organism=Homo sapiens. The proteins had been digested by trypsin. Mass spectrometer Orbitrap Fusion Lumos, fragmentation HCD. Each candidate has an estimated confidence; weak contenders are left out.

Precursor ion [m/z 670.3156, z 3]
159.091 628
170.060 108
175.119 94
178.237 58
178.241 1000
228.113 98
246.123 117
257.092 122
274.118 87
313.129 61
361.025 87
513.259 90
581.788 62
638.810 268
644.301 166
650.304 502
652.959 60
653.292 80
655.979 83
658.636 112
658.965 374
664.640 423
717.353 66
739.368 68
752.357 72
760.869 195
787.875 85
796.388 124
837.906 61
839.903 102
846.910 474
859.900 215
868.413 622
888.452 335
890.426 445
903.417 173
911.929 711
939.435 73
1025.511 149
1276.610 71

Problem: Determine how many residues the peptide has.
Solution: Number of residues: 18.

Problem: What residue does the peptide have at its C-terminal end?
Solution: Arginine, i.e. R.

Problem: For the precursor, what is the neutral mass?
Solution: It comes to 2007.925 Da, via (m/z − 1.00728) × 3.

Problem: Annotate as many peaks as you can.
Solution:
175.119 → y1
888.452 → y8
1025.511 → y9
513.259 → y9++
581.788 → y10++
1276.610 → y11
638.810 → y11++
717.353 → y12++
760.869 → y13++
796.388 → y14++
839.903 → y15++
868.413 → y16++
911.929 → y17++
274.118 → b2
752.357 → y13-NH3++
787.875 → y14-NH3++
859.900 → y16-NH3++
903.417 → y17-NH3++
313.129 → b3-H2O
246.123 → a2
664.640 → precursor-NH3+++
159.091 → W immonium

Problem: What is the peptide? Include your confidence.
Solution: WSGSASR(+0.98)NHHGSAQEQLR (prob. 85%) / WSGSASRN(+0.98)HHGSAQEQLR (prob. 5%)

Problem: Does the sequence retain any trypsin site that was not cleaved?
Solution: Zero missed sites.